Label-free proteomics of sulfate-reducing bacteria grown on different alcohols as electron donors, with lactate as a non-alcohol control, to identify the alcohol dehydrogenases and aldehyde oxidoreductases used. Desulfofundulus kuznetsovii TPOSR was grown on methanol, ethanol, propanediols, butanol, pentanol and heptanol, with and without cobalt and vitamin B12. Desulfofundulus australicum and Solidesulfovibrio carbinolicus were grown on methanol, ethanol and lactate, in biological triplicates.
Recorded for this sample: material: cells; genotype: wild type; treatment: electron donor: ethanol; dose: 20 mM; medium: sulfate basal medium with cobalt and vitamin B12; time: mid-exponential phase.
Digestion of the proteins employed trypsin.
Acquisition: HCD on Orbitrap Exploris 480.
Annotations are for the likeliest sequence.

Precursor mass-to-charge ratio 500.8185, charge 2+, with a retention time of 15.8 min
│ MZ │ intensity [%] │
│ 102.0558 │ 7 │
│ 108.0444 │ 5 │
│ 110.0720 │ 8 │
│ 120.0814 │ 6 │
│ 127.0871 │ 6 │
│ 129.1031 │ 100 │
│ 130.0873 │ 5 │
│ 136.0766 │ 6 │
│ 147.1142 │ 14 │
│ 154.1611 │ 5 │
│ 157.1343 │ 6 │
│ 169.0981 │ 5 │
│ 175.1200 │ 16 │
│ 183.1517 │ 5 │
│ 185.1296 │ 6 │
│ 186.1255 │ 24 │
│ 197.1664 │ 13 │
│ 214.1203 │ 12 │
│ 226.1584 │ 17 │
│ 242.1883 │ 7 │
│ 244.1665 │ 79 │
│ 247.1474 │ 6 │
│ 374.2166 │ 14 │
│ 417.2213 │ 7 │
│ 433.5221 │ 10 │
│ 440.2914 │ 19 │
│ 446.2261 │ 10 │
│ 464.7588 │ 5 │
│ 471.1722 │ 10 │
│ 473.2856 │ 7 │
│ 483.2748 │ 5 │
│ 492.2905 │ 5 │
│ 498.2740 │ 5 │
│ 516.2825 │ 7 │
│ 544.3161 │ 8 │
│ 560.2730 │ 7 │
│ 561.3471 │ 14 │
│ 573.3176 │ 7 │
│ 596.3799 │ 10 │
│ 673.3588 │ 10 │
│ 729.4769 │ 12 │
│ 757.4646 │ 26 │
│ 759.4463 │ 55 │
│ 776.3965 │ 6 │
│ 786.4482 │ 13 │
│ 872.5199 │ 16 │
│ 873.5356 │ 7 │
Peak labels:
ion	m/z
y1	147.1142
y2	244.1665
y4	440.2914
y6	596.3799
y7	759.4463
y8	872.5199
b2	242.1883
b5	561.3471
b7	757.4646
y1-H2O	129.1031
y1-NH3	130.0873
y2-H2O	226.1584
b5-NH3	544.3161
a7	729.4769
imm Y	136.0766
Assignment: KIYGVPVPK 0.99
Mods: none
Backbone bonds with an ion: 6 of 8
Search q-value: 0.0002
From protein: Aminotransferase (C3Y92_19775, A0A4P6HQE7)
Observed mass: 999.622 Da
Residues the ladder does not order: G4-V5, P6-V7